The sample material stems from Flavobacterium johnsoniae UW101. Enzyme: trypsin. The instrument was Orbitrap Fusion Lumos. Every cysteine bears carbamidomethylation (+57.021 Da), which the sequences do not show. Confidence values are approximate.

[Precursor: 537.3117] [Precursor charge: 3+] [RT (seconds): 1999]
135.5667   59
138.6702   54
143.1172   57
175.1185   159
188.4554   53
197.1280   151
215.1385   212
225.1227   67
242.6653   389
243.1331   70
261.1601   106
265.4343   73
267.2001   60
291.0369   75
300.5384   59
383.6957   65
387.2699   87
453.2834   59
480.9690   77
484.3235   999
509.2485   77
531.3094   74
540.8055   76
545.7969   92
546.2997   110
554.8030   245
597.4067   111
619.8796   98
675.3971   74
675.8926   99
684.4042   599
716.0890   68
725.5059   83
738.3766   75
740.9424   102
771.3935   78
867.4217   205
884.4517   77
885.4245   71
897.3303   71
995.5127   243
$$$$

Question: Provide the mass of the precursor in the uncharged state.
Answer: Neutral mass = 3 × (m/z − 1.00728) = 1608.913 Da.

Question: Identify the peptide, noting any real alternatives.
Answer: EIEDRIEKLPVIR
Posterior probability: 0.99
Alternatives: none found

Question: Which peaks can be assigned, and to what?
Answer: {"y(4)": 484.3235, "y(11) 2+": 684.4042, "y(4) 2+": 242.6653, "b(9)-H2O 2+": 554.8030, "b(8)-H2O": 995.5127, "a(2)": 215.1385, "b(7)-H2O": 867.4217, "y(1)": 175.1185, "internal-PV": 197.1280, "y(5)": 597.4067, "y(12) 2+": 740.9424, "y(11)-NH3 2+": 675.8926, "y(10) 2+": 619.8796, "y(3)": 387.2699, "y(6)": 725.5059, "b(6)-H2O": 738.3766, "precursor-H2O 3+": 531.3094, "y(11)-H2O 2+": 675.3971, "b(7)": 885.4245, "b(2)": 243.1331, "b(2)-H2O": 225.1227}

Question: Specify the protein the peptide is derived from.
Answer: Ribonuclease BN (Fjoh_3487, A5FE63), residues 4 to 16.